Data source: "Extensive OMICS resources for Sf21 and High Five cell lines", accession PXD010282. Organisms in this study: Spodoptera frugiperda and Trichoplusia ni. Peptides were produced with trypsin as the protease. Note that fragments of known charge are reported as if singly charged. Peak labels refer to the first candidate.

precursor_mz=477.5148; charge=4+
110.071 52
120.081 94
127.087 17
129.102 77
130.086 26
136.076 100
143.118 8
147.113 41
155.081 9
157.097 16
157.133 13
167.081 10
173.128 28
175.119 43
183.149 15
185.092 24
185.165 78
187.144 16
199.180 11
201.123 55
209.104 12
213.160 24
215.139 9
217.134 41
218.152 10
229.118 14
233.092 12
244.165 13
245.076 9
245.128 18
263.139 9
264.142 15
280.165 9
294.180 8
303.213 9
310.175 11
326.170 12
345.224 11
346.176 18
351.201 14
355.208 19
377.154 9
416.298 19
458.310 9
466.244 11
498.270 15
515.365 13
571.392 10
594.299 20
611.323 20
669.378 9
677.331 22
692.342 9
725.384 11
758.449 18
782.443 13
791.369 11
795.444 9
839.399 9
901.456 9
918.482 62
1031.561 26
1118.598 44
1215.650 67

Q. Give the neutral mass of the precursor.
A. 1906.030 Da, from (m/z − 1.00728) × 4.

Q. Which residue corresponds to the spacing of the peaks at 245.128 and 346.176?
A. That is a gap of 101.048, so it matches threonine (T) (residue mass 101.048).

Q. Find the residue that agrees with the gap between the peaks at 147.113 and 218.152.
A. It works out to 71.039, which fits alanine (A) (residue mass 71.037).

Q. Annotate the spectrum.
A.
y1	147.113
y2	218.152
y3	355.208
y5	611.323
y7	795.444
y9(2+)	498.270
b2	245.128
b3	346.176
b5(2+)	294.180
y1-H2O	129.102
y1-NH3	130.086
y2-NH3	201.123
y4-NH3	466.244
y5-NH3	594.299
a2	217.134
internal PLD	326.170
immonium H	110.071
immonium F	120.081

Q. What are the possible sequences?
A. PFTIKPLDEAAIQQHAK - firm

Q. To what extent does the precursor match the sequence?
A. Computed m/z 477.5151, giving -0.6 ppm error.

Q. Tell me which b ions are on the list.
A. b2, b3 and b5.

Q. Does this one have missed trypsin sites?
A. None.